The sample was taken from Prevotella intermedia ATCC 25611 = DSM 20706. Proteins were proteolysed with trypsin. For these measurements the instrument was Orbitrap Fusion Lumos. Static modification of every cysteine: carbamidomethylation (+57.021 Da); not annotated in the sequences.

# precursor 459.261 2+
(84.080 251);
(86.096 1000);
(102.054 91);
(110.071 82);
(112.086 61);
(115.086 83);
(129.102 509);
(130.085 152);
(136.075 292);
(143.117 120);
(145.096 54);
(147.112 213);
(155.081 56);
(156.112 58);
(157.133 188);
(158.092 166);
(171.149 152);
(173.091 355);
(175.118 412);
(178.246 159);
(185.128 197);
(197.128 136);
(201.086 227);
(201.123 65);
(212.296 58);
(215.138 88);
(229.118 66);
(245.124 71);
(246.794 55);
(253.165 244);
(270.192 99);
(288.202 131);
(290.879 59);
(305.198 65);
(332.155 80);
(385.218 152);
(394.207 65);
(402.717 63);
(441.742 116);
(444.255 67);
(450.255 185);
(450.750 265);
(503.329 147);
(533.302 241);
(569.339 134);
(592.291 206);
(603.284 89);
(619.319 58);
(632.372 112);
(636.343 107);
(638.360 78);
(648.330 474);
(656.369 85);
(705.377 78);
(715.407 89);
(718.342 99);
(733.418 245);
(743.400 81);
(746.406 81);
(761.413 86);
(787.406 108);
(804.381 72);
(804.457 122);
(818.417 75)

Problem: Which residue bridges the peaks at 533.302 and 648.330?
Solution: The spacing of 115.028 matches aspartate (D), whose residue mass is 115.027.

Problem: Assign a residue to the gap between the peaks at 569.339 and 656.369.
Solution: The gap equals 87.030 and corresponds to serine (S), which has a residue mass of 87.032.

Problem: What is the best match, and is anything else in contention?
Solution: LRDALSSR
Conf.: 99%
Other candidates: n/a

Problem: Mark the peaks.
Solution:
  86.096 imm. L/I
  112.086 imm. R-NH3
  157.133 int(AL-CO)
  158.092 y1-NH3
  175.118 y1
  185.128 int(AL)
  201.123 int(LS)
  245.124 y2-NH3
  253.165 b2-NH3
  270.192 b2
  332.155 y3-NH3
  385.218 b3
  394.207 y7-NH3++
  402.717 y7++
  444.255 y4-H2O
  450.255 precursor-H2O++
  450.750 precursor-NH3++
  533.302 y5
  569.339 b5
  638.360 b6-H2O
  648.330 y6
  656.369 b6
  715.407 a7
  743.400 b7
  787.406 y7-NH3